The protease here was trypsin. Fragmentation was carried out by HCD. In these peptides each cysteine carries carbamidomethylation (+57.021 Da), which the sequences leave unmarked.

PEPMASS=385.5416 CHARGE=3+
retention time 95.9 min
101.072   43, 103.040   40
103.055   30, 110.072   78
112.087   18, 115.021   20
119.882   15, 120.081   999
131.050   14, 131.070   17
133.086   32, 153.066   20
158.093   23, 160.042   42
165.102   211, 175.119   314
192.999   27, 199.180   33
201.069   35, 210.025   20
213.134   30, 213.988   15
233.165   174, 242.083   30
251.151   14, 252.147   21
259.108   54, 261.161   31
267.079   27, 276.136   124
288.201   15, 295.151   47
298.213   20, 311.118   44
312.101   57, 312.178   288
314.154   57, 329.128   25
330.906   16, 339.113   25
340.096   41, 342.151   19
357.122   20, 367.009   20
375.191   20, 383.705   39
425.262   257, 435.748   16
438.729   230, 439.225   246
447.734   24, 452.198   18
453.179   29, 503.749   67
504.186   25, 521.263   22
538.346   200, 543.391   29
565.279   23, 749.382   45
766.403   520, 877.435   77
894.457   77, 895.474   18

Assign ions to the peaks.
101.072 = immonium Q, 110.072 = immonium H, 112.087 = immonium R-NH3, 120.081 = immonium F, 158.093 = y1-NH3+, 175.119 = y1+, 233.165 = a2+, 261.161 = b2+, 295.151 = y2-NH3+, 312.178 = y2+, 375.191 = y5-NH3++, 383.705 = y5++, 439.225 = y6-NH3++, 447.734 = y6++, 749.382 = y5-NH3+, 766.403 = y5+, 877.435 = y6-NH3+, 894.457 = y6+

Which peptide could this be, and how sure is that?
- FLQKYYHR - probable